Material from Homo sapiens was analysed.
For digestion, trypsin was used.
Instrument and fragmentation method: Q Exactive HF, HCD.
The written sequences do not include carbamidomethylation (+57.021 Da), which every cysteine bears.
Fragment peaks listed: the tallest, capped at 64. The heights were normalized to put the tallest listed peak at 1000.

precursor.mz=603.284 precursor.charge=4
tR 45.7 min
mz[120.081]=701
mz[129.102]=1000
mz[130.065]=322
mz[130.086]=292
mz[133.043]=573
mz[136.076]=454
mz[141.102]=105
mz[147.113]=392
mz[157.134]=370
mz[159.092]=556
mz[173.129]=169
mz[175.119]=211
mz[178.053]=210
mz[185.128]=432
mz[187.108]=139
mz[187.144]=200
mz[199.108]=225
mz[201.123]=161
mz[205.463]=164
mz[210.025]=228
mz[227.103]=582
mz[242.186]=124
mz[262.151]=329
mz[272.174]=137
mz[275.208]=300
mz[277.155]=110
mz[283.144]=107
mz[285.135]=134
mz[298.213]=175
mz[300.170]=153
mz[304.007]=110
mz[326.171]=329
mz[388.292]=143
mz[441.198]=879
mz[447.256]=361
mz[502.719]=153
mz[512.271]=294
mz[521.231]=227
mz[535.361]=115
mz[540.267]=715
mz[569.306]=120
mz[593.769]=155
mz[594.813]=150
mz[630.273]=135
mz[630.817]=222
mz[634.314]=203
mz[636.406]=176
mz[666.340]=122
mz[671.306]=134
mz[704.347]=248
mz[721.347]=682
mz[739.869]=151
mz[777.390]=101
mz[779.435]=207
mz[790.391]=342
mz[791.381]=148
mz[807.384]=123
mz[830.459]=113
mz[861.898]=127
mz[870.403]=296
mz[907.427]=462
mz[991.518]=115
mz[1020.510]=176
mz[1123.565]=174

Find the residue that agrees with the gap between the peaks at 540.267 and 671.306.
A gap of 131.039 fits methionine (M), residue mass 131.040.

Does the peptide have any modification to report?
Nope.

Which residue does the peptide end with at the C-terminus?
K, lysine.

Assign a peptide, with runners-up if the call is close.
1. PEVDVMCTAFHDNEETFLKK 0.99

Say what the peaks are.
y1-H2O 129.102, b4 441.198, b5 540.267, imm. F 120.081, b2 227.103, imm. C(cam) 133.043, y1 147.113, y13²⁺ 790.391, b3 326.171, y2 275.208, y14²⁺ 870.403, a5 512.271, y1-NH3 130.086, y11²⁺ 704.347, a2 199.108, y10²⁺ 630.817, y5 636.406, y9 1123.565, y12²⁺ 739.869, y3 388.292, b6 671.306, y14-NH3²⁺ 861.898, y4 535.361, y8-NH3 991.518

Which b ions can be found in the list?
b2, b3, b4, b5 and b6.